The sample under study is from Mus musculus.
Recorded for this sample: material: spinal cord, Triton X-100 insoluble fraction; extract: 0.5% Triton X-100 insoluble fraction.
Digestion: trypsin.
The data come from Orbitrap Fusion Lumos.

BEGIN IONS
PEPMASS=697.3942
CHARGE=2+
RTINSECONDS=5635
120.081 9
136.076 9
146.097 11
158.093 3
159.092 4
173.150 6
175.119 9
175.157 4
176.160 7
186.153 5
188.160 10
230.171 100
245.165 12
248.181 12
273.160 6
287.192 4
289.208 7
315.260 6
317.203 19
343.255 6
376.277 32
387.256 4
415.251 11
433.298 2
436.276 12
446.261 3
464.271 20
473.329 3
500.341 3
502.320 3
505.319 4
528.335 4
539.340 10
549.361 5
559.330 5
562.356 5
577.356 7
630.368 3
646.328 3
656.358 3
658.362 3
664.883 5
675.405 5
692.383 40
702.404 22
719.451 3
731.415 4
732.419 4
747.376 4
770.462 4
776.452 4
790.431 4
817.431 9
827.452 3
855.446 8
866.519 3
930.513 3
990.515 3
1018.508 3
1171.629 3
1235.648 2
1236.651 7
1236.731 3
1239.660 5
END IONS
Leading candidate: (tmt)-SFIDYYK(tmt)
Chance of being right: 0.99
Runners-up: none close
Calculated mass: 1392.7695 Da | Share of listed intensity explained: 60% | Cleavages seen: 6 of 6 | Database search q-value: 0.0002 | From protein: Heat shock 70 kDa protein 12A (Hspa12a, Q8K0U4) | Residues: 408-414 | Protein's organism: Mus musculus | Observed mass: 1392.774 Da | Termini: one end was not made by the enzyme | Stretches of unproven order: none
Fragment matches: [(376.277, "y1 +K(tmt)"), (539.340, "y2 +Y"), (702.404, "y3 +Y"), (817.431, "y4 +D"), (930.513, "y5 +I"), (317.203, "b1 +(tmt)-S"), (464.271, "b2 +F"), (577.356, "b3 +I"), (692.383, "b4 +D"), (855.446, "b5 +Y"), (1018.508, "b6 +Y"), (446.261, "b2-H2O"), (289.208, "a1"), (436.276, "a2"), (549.361, "a3"), (827.452, "a5"), (990.515, "a6"), (120.081, "Imm-F"), (136.076, "Imm-Y"), (230.171, "whole tag")]